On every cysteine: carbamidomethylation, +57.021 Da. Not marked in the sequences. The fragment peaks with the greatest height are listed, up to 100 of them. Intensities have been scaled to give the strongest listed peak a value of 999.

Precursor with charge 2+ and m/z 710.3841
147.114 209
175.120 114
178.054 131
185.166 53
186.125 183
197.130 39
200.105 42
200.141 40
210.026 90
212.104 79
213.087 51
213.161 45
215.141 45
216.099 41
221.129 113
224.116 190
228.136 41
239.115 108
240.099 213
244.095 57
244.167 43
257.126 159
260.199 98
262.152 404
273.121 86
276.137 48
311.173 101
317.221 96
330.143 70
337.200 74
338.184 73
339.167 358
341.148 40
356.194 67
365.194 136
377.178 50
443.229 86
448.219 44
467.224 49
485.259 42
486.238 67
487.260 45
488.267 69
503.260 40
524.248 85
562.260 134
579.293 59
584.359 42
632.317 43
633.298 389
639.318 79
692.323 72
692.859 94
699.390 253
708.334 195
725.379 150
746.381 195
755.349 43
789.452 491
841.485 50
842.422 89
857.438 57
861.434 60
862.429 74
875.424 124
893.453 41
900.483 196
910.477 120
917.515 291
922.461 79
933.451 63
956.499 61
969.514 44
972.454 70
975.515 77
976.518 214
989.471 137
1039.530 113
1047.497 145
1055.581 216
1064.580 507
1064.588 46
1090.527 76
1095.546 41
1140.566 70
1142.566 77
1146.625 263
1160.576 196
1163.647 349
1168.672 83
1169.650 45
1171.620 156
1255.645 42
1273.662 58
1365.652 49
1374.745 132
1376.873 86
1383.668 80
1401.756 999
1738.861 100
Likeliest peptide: QQVFQGTNSLGLK [99%]
PTMs: none; Theoretical neutral mass: 1418.7518 Da; Error: +1.3 ppm; Intensity explained: 33%; Cleavages seen: 7 of 12; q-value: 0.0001; Source protein: Nuclear receptor coactivator 3 (NCOA3, Q9Y6Q9); Location: 828-840; Observed mass: 1418.754 Da; Order not fixed by the main ion series: G6-L10
Annotated peaks: y1 at 147.11, b2-H2O at 239.12, b2-NH3 at 240.10, b2 at 257.13, y2 at 260.20, internal GTN at 273.12, y3 at 317.22, b3-H2O at 338.18, b3-NH3 at 339.17, b3 at 356.19, b4-NH3 at 486.24, b4 at 503.26, y8 at 789.45, y9-NH3 at 900.48, y9 at 917.52, b9-H2O at 972.45, y10 at 1064.58, b11-H2O at 1142.57, y11-NH3 at 1146.63, b11 at 1160.58, y11 at 1163.65, b12-H2O at 1255.65, b12 at 1273.66

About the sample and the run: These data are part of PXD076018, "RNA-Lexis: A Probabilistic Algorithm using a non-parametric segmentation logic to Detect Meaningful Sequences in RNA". The biological material was derived from Homo sapiens. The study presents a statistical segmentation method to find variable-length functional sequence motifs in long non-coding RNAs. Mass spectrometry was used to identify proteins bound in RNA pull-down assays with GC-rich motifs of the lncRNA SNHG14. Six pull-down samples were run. Protein digestion was performed with trypsin. Mass spectrometer used: Orbitrap Exploris 480. Fragments with a clear isotope pattern were recalculated as singly charged ions.